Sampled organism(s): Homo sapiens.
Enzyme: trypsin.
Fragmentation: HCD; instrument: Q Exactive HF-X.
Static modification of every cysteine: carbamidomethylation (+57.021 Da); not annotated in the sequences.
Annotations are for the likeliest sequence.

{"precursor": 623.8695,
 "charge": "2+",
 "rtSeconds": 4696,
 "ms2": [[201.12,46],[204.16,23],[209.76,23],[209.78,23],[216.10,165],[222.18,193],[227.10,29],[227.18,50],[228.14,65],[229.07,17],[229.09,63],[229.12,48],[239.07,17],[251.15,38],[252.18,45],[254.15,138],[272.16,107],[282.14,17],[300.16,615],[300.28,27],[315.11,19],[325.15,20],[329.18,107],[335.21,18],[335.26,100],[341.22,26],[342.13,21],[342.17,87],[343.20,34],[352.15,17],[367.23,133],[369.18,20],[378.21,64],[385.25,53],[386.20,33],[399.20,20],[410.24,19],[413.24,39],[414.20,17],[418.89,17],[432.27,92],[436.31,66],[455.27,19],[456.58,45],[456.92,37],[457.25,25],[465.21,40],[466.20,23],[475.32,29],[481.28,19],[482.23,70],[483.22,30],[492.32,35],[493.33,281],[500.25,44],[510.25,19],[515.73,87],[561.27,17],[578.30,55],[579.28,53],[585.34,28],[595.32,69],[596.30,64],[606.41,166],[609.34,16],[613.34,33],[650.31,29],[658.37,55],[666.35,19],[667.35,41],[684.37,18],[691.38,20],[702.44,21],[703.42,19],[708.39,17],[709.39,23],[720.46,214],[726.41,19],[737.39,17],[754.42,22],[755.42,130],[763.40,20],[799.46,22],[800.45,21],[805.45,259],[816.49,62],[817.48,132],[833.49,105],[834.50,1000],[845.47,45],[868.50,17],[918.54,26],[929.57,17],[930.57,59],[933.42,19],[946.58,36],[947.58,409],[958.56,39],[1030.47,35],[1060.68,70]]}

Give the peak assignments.
internal DL-28 (201.12) | y2-18 (204.16) | y2 (222.18) | internal LI (227.18) | internal IN (228.14) | internal NN (229.09) | internal DL (229.12) | a3 (272.16) | b3-18 (282.14) | b3 (300.16) | y3 (335.26) | internal GTIA (343.20) | a4 (385.25) | internal NLGT (386.20) | internal NNLG (399.20) | b4 (413.24) | y4 (436.31) | y5-18 (475.32) | y5 (493.33) | b5-17 (510.25) | y6 (606.41) | y7-17 (703.42) | y7 (720.46) | b7-17 (737.39) | y8-18 (816.49) | y8-17 (817.48) | y8 (834.50) | y9-18 (929.57) | y9 (947.58) | y10 (1060.68)

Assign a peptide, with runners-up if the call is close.
ADLINNLGTIAK[Label:2H(4)]
Assignment confidence: very high

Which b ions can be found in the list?
b3 and b4.

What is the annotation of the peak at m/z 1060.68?
m/z 1060.68, ion y10, the last 10 residues (LINNLGTIAK), charge 1+.

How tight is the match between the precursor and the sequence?
Compared with the calculated m/z (623.8688), the error amounts to +1.1 ppm.